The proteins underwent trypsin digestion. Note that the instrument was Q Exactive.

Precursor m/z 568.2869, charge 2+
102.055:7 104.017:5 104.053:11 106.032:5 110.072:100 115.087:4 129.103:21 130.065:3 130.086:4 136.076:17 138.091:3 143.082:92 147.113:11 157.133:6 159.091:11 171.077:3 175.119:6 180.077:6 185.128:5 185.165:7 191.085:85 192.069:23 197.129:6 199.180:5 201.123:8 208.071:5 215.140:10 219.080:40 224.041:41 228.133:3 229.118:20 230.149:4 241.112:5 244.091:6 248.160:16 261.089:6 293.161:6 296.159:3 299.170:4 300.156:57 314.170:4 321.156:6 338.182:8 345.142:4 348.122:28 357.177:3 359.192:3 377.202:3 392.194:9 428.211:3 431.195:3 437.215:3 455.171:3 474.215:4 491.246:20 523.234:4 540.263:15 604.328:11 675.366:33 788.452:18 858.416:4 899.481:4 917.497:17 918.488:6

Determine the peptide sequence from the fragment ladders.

Since the precursor at m/z 568.2869 has charge 2+, its neutral mass is 1134.559 Da.

We read the y series from the C-terminus, starting from water plus a proton (19.018):
y1 147.113: +128.095 = K
y2 248.160: +101.047 = T
y3 377.202: +129.042 = E
y4 491.246: +114.044 = N
y5 604.328: +113.082 = L/I
y6 675.366: +71.038 = A
y7 788.452: +113.086 = L/I
y8 917.497: +129.045 = E
Gap between the last y ion and the whole peptide (MH+): 218.07 = a gap consistent with A + M(+15.99), or M + S

Start at 1.007 (a proton) and follow the b series from the N-terminus:
b2 219.080: +218.073 = a gap consistent with A + M(+15.99), or M + S
b3 348.122: +129.042 = E

These singly charged ions give only part of the sequence: (218.073 Da)ELALNETK. Any L could be I.

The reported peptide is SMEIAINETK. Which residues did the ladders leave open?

SM weighs 218.073, for the gap of 218.073.
Total: 1134.559 Da calculated, 1134.559 Da from the precursor.

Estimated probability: 99%
Ions assigned: imm(E) 102.055, imm(M) 104.053, y(1)-H2O 129.103, y(1)-NH3 130.086, y(1) 147.113, a(2) 191.085, b(2) 219.080, y(2)-H2O 230.149, y(2) 248.160, int EIA-H2O 296.159, int AIN 299.170, int EIA 314.170, y(6)++ 338.182, int NET 345.142, b(3) 348.122, int INE 357.177, y(3)-H2O 359.192, y(3) 377.202, int AINE 428.211, y(4)-NH3 474.215, y(4) 491.246, y(5) 604.328, y(6) 675.366, y(7) 788.452, y(8)-H2O 899.481, y(8) 917.497